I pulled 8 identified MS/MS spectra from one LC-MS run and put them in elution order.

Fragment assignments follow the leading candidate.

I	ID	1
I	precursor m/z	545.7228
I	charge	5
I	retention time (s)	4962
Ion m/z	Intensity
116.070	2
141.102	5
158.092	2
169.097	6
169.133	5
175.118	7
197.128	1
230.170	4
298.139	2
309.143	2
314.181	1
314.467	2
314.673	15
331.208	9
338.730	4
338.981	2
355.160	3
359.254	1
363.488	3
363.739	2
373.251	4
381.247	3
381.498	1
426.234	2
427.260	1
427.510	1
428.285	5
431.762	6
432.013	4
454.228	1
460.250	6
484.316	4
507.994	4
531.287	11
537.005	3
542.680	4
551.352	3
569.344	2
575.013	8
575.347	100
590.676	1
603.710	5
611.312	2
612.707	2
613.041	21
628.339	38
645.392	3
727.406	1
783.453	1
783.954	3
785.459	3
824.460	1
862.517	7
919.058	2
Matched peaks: 175.118 y1 +R, 331.208 y3 +GV, 460.250 y4 +E, 531.287 y5 +A, 628.339 y6 +P, 314.673 y6 2+, 727.406 y7 +V, 824.460 y8 +P, 373.251 b3 2+ +(+229.16)-ASK(+229.16), 158.092 y1-NH3, 314.181 y3-NH3, 611.312 y6-NH3, 298.139 int(PAE), 355.160 int(PAEG), 454.228 int(PAEGV), 230.170 tag ion
Plausible peptides:
1. (+229.16)-ASK(+229.16)PM(+15.99)K(+229.16)PAASDLPVPAEGVR [0.90]
Modified residues: a TMT 6/10/11-plex tag on the N-terminus, a TMT 6/10/11-plex tag on K3, oxidation on M5 and a TMT 6/10/11-plex tag on K6; Intensity explained: 31%; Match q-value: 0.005; Observed mass: 2723.578 Da

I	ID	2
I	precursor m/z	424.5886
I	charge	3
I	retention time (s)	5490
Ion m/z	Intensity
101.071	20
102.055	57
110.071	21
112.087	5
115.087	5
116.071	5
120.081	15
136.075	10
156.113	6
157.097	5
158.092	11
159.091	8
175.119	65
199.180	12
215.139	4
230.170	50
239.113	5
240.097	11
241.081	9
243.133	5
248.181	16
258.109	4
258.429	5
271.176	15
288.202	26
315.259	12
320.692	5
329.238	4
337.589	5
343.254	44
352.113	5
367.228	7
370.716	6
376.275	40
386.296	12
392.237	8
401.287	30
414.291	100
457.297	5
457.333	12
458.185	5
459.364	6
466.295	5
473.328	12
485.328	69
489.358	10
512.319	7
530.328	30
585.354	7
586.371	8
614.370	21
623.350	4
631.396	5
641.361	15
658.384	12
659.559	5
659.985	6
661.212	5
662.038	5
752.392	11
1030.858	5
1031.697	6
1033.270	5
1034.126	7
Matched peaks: 175.119 y1 +R, 288.202 y2 +I, 401.287 y3 +L, 530.328 y4 +E, 658.384 y5 +Q, 343.254 b1 +(+229.16)-L, 414.291 b2 +A, 485.328 b3 +A, 614.370 b4 +E, 158.092 y1-NH3, 271.176 y2-NH3, 512.319 y4-H2O, 641.361 y5-NH3, 320.692 y5-H2O 2+, 315.259 a1, 386.296 a2, 457.333 a3, 586.371 a4, 215.139 int(EL-CO), 240.097 int(EQ-H2O), 243.133 int(EL), 258.109 int(EQ), 458.185 int(AEQE), 101.071 imm Q, 102.055 imm E, 112.087 imm R-NH3, 230.170 tag ion
Plausible peptides:
1. (+229.16)-LAAEQELIR [0.99]
Modified residues: a TMT 6/10/11-plex tag on the N-terminus; Intensity explained: 68%; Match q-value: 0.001; Observed mass: 1270.744 Da

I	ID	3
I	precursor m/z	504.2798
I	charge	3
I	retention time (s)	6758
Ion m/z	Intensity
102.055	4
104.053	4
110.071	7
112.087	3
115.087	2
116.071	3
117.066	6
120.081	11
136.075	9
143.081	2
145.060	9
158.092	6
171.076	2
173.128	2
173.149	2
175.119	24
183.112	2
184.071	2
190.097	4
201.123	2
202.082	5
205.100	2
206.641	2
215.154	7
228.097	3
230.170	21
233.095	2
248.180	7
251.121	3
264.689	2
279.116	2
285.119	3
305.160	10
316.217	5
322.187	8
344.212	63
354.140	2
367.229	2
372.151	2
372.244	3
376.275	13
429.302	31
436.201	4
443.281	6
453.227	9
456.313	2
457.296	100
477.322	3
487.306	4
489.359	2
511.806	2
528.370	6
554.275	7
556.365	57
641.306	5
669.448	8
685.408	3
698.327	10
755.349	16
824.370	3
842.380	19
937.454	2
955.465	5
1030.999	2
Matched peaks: 175.119 y1 +R, 322.187 y2 +F, 453.227 y3 +M, 554.275 y4 +T, 641.306 y5 +S, 698.327 y6 +G, 755.349 y7 +G, 842.380 y8 +S, 955.465 y9 +L, 344.212 b1 +(+229.16)-N, 457.296 b2 +I, 556.365 b3 +V, 669.448 b4 +L, 158.092 y1-NH3, 305.160 y2-NH3, 436.201 y3-NH3, 824.370 y8-H2O, 937.454 y9-H2O, 316.217 a1, 429.302 a2, 528.370 a3, 117.066 int(SG-CO), 145.060 int(SG), 173.128 int(LS-CO), 183.112 int(LS-H2O), 184.071 int(SGG-H2O), 201.123 int(LS), 202.082 int(SGG), 205.100 int(TM-CO), 233.095 int(TM), 251.121 int(MF-CO), 279.116 int(MF), 104.053 imm M, 112.087 imm R-NH3, 120.081 imm F, 230.170 tag ion
Plausible peptides:
1. (+229.16)-NIVLSGGSTMFR [0.99]
Modified residues: a TMT 6/10/11-plex tag on the N-terminus; Intensity explained: 82%; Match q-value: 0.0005; Observed mass: 1509.818 Da

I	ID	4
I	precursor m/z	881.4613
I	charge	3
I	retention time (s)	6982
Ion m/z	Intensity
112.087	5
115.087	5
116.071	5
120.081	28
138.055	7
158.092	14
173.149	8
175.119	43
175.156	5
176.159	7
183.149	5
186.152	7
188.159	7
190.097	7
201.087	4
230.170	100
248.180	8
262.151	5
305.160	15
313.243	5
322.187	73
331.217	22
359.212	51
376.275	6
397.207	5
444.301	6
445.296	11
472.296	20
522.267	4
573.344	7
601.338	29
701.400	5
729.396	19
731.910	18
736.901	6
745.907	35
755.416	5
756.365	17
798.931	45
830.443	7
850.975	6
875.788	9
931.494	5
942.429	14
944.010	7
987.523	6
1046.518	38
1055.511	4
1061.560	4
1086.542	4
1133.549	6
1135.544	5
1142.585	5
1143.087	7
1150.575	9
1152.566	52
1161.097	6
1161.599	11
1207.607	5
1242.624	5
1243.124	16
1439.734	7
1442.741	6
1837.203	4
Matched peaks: 175.119 y1 +R, 322.187 y2 +F, 522.267 y4 +AE, 756.365 y6 +SF, 942.429 y8 +GE, 1055.511 y9 +L, 1152.566 y10 +P, 755.416 y11 2+ +K(+229.16), 798.931 y12 2+ +S, 1142.585 y18 2+, 359.212 b1 +(+229.16)-E, 472.296 b2 +L, 601.338 b3 +E, 729.396 b4 +Q, 830.443 b5 +T, 931.494 b6 +T, 1046.518 b7 +D, 1133.549 b8 +S, 745.907 b9 2+ +K(+229.16), 850.975 b11 2+ +PL, 944.010 b13 2+ +GE, 987.523 b14 2+ +S, 1161.097 b17 2+ +FAE, 158.092 y1-NH3, 305.160 y2-NH3, 1135.544 y10-NH3, 736.901 b9-H2O 2+, 331.217 a1, 444.301 a2, 573.344 a3, 701.400 a4, 875.788 precursor-NH3 3+, 201.087 int(AE), 397.207 int(PLGE), 445.296 int(SK(+229.16)), 112.087 imm R-NH3, 120.081 imm F, 230.170 tag ion, 1143.087 y18 2+ isotope, 1161.599 b17 2+ isotope
Plausible peptides:
1. (+229.16)-ELEQTTDSK(+229.16)PLGESFAEFR [0.99]
Modified residues: a TMT 6/10/11-plex tag on the N-terminus and a TMT 6/10/11-plex tag on K9; Intensity explained: 82%; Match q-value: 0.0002; Observed mass: 2641.362 Da

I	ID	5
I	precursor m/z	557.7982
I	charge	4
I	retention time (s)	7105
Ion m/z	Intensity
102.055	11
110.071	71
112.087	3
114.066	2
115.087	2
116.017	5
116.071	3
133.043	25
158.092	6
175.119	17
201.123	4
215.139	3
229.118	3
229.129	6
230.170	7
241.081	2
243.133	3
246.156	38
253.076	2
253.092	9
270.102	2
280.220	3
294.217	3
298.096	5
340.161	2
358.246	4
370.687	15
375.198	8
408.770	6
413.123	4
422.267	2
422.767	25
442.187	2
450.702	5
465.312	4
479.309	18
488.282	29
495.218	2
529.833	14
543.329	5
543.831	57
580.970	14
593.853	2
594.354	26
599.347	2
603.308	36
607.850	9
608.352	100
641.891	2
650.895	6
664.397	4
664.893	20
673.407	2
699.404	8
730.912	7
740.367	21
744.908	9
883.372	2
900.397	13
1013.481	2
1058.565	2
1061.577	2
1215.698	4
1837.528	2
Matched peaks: 175.119 y1 +R, 246.156 y2 +A, 375.198 y3 +E, 488.282 y4 +L, 603.308 y5 +D, 740.367 y6 +H, 370.687 y6 2+, 900.397 y7 +C(+57.02), 450.702 y7 2+, 1013.481 y8 +I, 294.217 b1 2+ +(+229.16)-K(+229.16), 358.246 b2 2+ +Q, 422.767 b3 2+ +E, 479.309 b4 2+ +L, 543.831 b5 2+ +E, 1215.698 b6 +E, 608.352 b6 2+, 664.893 b7 2+ +I, 744.908 b8 2+ +C(+57.02), 580.970 b10 3+ +HD, 158.092 y1-NH3, 229.129 y2-NH3, 883.372 y7-NH3, 442.187 y7-NH3 2+, 599.347 b6-H2O 2+, 201.123 int(DL-CO), 215.139 int(EL-CO), 229.118 int(DL), 243.133 int(EL), 253.092 int(HD), 270.102 int(C(+57.02)H-CO), 298.096 int(C(+57.02)H), 413.123 int(C(+57.02)HD), 495.218 int(HDLE), 102.055 imm E, 110.071 imm H, 112.087 imm R-NH3, 133.043 imm C(cam), 230.170 tag ion
Plausible peptides:
1. (+229.16)-K(+229.16)QELEEIC(+57.02)HDLEAR [0.99]
Modified residues: a TMT 6/10/11-plex tag on the N-terminus, a TMT 6/10/11-plex tag on K1 and carbamidomethylation on C8; Intensity explained: 83%; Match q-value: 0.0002; Observed mass: 2227.164 Da

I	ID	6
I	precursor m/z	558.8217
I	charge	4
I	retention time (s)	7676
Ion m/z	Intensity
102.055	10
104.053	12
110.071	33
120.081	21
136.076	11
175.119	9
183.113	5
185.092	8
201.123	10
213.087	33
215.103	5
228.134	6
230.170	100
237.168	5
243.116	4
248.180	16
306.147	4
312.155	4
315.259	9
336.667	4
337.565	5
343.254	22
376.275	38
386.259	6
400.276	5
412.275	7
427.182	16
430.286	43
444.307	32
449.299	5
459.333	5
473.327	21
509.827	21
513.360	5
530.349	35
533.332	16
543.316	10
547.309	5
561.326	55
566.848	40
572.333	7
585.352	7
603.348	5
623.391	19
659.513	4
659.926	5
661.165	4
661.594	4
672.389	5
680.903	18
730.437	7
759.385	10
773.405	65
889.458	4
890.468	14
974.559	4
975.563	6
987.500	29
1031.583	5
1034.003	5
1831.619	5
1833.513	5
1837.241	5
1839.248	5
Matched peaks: 376.275 y1 +K(+229.16), 473.327 y2 +P, 237.168 y2 2+, 530.349 y3 +G, 444.307 y4 2+ +K(+229.16), 509.827 y5 2+ +M, 566.848 y6 2+ +N, 623.391 y7 2+ +L, 680.903 y8 2+ +D, 730.437 y9 2+ +V, 343.254 b1 +(+229.16)-I, 430.286 b2 +S, 561.326 b3 +M, 773.405 b5 +PD, 987.500 b7 +VD, 672.389 y8-NH3 2+, 412.275 b2-H2O, 543.316 b3-H2O, 315.259 a1, 533.332 a3, 185.092 int(PD-CO), 213.087 int(PD), 215.103 int(DV), 228.134 int(LN), 312.155 int(PDV), 427.182 int(PDVD), 603.348 int(NMK(+229.16)), 104.053 imm M, 230.170 tag ion
Plausible peptides:
1. (+229.16)-ISMPDVDLNMK(+229.16)GPK(+229.16) [0.99]
Modified residues: a TMT 6/10/11-plex tag on the N-terminus, a TMT 6/10/11-plex tag on K11 and a TMT 6/10/11-plex tag on K14; Intensity explained: 72%; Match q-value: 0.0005; Observed mass: 2231.258 Da

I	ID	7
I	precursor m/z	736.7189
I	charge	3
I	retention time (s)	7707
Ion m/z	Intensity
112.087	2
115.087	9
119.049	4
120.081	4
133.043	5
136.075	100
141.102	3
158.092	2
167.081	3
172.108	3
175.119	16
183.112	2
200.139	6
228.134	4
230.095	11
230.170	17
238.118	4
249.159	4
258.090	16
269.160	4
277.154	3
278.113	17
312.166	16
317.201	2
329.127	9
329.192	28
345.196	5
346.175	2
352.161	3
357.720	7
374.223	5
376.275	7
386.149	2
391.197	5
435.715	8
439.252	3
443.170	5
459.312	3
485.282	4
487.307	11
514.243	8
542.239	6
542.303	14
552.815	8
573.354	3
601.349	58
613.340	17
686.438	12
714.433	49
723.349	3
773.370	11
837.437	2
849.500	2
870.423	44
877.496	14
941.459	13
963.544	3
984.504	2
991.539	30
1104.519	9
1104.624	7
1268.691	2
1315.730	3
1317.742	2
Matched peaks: 175.119 y1 +R, 329.192 y3 +PG, 485.282 y5 +GV, 542.303 y6 +G, 613.340 y7 +A, 773.370 y8 +C(+57.02), 870.423 y9 +P, 435.715 y9 2+, 941.459 y10 +A, 1104.519 y11 +Y, 317.201 b1 +(+229.16)-S, 374.223 b2 +G, 487.307 b3 +L, 601.349 b4 +N, 714.433 b5 +I, 877.496 b6 +Y, 991.539 b7 +N, 1104.624 b8 +L, 158.092 y1-NH3, 312.166 y3-NH3, 459.312 a3, 573.354 a4, 686.438 a5, 849.500 a6, 963.544 a7, 200.139 int(LN-CO), 228.134 int(LN), 230.095 int(PC(+57.02)-CO), 249.159 int(IY-CO), 258.090 int(PC(+57.02)), 277.154 int(IY), 278.113 int(YN), 329.127 int(APC(+57.02)), 386.149 int(PC(+57.02)AG), 391.197 int(NIY), 443.170 int(PC(+57.02)AGG), 542.239 int(PC(+57.02)AGGV), 112.087 imm R-NH3, 133.043 imm C(cam), 136.075 imm Y, 230.170 tag ion
Plausible peptides:
1. (+229.16)-SGLNIYNLYAPC(+57.02)AGGVPGR [0.99]
Modified residues: a TMT 6/10/11-plex tag on the N-terminus and carbamidomethylation on C12; Intensity explained: 86%; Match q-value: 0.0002; Observed mass: 2207.135 Da

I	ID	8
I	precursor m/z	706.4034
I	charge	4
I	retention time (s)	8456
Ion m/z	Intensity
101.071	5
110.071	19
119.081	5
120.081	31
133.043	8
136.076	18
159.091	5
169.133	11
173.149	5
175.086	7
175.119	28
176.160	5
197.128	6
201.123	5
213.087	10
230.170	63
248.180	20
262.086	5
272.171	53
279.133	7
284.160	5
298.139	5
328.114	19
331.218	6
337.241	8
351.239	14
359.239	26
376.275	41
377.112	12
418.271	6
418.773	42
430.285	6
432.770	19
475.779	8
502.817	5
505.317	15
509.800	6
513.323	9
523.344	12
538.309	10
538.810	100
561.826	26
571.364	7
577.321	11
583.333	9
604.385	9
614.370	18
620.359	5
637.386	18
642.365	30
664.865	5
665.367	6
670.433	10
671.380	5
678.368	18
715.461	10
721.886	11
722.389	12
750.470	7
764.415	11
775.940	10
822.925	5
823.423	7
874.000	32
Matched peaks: 175.119 y1 +R, 359.239 y3 +AL, 561.826 y8 2+, 775.940 y12 2+, 874.000 y14 2+ +PV, 351.239 b2 2+ +(+229.16)-K(+229.16)N, 432.770 b3 2+ +Y, 538.810 b5 2+ +PD, 671.380 b8-H2O 2+, 284.160 int(PVS), 136.076 imm Y, 230.170 tag ion
Plausible peptides:
1. (+229.16)-K(+229.16)NYPDPVSIIDK(+229.16)YGADALR [0.90]
Modified residues: a TMT 6/10/11-plex tag on the N-terminus, a TMT 6/10/11-plex tag on K1 and a TMT 6/10/11-plex tag on K12; Intensity explained: 36%; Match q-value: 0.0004; Observed mass: 2821.584 Da

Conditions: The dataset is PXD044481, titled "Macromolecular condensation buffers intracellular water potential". The material is from Mus musculus. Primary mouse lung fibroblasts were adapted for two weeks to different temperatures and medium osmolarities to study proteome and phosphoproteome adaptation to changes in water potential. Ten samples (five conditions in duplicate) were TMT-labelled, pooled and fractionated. The sample: material: primary lung fibroblasts; tmt channels: control, hypoosmotic, hyperosmotic, low temperature, high temperature (duplicates) mixed in one run. The digest was prepared with trypsin. Peptides were fragmented with HCD and the spectra were recorded on Q Exactive.